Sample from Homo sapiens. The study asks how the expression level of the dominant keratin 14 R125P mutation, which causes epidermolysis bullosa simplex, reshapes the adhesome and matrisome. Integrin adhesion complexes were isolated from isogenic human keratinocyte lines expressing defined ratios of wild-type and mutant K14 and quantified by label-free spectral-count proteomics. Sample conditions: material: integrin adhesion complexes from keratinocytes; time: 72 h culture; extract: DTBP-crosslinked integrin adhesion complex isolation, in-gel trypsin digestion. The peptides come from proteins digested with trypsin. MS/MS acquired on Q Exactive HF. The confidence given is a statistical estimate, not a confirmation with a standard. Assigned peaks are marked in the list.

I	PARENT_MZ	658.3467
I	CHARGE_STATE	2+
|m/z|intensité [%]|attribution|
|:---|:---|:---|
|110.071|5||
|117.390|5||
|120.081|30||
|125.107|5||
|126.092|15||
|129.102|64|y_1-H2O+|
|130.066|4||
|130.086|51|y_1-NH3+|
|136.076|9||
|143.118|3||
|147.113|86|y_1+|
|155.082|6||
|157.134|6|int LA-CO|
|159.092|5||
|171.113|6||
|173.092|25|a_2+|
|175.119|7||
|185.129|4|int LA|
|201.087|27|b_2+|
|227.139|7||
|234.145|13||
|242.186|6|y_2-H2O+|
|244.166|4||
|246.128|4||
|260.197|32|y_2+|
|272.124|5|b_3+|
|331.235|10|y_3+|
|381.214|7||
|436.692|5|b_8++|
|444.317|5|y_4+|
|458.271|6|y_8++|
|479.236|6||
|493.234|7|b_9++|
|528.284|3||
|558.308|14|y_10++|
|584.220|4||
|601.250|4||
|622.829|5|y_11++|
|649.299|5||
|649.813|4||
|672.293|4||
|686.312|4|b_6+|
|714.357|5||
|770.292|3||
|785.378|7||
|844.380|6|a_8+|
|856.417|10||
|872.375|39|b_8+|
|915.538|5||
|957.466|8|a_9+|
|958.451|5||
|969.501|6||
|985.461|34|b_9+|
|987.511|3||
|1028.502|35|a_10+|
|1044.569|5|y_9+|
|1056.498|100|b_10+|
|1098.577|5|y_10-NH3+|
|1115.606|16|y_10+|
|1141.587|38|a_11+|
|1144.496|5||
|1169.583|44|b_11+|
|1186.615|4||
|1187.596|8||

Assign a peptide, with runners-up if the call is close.
AEAEERGELALK (0.98)

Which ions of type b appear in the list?
b2, b3, b6, b8, b9, b10 and b11.

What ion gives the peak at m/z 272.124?
m/z 272.124 is assigned as b_3+, that is, the first 3 residues (AEA), charge 1+.

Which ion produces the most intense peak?
The m/z 1056.498 peak is b_10+, meaning the first 10 residues (AEAEERGELA), charge 1+.